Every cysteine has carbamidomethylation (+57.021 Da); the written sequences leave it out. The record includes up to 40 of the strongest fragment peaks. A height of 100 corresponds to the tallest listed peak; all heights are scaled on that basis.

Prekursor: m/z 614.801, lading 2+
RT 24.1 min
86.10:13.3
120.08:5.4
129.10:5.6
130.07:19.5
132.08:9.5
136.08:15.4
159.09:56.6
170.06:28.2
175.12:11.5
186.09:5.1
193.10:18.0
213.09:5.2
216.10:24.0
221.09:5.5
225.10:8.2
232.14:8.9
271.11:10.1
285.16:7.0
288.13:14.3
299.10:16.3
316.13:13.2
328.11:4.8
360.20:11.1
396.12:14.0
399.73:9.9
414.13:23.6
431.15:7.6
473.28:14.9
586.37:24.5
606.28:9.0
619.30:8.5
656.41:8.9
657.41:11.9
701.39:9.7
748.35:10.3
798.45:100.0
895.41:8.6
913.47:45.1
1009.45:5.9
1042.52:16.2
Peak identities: [(175.12, "y(1)+ +R"), (232.14, "y(2)+ +G"), (360.20, "y(3)+ +Q"), (473.28, "y(4)+ +L"), (586.37, "y(5)+ +L"), (701.39, "y(6)+ +D"), (798.45, "y(7)+ +P"), (399.73, "y(7)++"), (913.47, "y(8)+ +D"), (1042.52, "y(9)+ +E"), (316.13, "b(2)+ +WE"), (431.15, "b(3)+ +D"), (288.13, "a(2)+"), (606.28, "p-NH3++"), (186.09, "internal QG"), (213.09, "internal DP"), (328.11, "internal DPD"), (86.10, "immonium L/I"), (159.09, "immonium W")]
Peptide matches:
1) WEDPDLLQGR | 99%
PTMs: none
Molecular formula: C54H81N15O18
Matched intensity: 59%
Source protein: Cytochrome c oxidase assembly protein COX16 homolog, mitochondrial (COX16, Q9P0S2)
Measured neutral mass: 1227.587 Da
Order not fixed by the main ion series: none

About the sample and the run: The sample was obtained from Homo sapiens. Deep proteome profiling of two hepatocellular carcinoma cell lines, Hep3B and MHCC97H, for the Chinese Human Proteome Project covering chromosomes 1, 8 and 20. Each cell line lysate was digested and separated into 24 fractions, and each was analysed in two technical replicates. Experimental condition: run type: fraction series; strain: Hep3B; material: cells; health: hepatocellular carcinoma; method: Q Exactive, data-dependent LC-MS/MS; fraction: fraction 22. Fragmentation method: HCD.